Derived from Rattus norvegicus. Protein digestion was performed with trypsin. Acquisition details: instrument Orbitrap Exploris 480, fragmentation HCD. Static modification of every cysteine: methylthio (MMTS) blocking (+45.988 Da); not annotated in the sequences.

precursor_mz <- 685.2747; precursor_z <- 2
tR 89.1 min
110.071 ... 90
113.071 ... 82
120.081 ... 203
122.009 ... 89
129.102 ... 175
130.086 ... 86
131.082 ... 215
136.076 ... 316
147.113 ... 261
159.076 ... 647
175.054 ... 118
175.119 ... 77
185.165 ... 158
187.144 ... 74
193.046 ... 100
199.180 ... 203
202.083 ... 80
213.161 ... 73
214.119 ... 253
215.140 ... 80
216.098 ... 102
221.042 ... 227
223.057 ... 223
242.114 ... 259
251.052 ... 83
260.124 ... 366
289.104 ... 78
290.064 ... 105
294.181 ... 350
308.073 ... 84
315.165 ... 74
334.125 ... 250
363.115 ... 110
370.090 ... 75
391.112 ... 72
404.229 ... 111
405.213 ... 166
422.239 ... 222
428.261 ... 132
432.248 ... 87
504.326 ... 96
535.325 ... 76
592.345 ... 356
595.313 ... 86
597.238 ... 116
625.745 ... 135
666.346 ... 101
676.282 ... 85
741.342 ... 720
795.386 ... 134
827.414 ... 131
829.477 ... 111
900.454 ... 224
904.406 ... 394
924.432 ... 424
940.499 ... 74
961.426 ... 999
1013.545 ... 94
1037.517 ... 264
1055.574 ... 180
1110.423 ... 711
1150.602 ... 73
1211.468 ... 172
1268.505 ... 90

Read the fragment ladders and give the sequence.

From precursor m/z 685.2747 and charge 2+, the neutral mass comes to 1368.535 Da.

y ions read from the C-terminal end; the starting point is water plus a proton (19.018):
y1 147.113: +128.095 = K
y2 294.181: +147.068 = F
y3 422.239: +128.058 = Q
y4 535.325: +113.086 = L/I
y5 592.345: +57.020 = G
y6 741.342: +148.997 = C(+45.99)
y7 904.406: +163.064 = Y
y8 961.426: +57.020 = G
y9 1110.423: +148.997 = C(+45.99)
y10 1211.468: +101.045 = T
Step from the final y ion to the whole peptide (MH+): 158.07 = a gap, perhaps A + S, or G + T

b series | from N-terminus | start H+ (1.007):
b2 159.076: +158.069 = a gap, perhaps A + S, or G + T
b3 260.124: +101.048 = T

What the steps support is (158.069 Da)TCGYCGLQFK; they leave the rest open. L is written for L/I.

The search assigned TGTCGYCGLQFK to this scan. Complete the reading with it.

Gap 158.069 -> TG (158.069)
Its calculated mass is 1368.533 Da, and the precursor gives 1368.535.

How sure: 0.99
Ions assigned: imm F (120.081), y1-H2O (129.102), y1-NH3 (130.086), a2 (131.082), imm Y (136.076), y1 (147.113), b2 (159.076), int. TC-CO (223.057), b3-H2O (242.114), int. TC (251.052), b3 (260.124), int. GTC-H2O (290.064), y2 (294.181), int. GTC (308.073), int. CGY (370.090), b4-H2O (391.112), y3-H2O (404.229), y3-NH3 (405.213), y3 (422.239), y4 (535.325), y5 (592.345), y10-H2O^2 (597.238), y11-H2O^2 (625.745), y6 (741.342), y7 (904.406), y8 (961.426), y9 (1110.423), y10 (1211.468)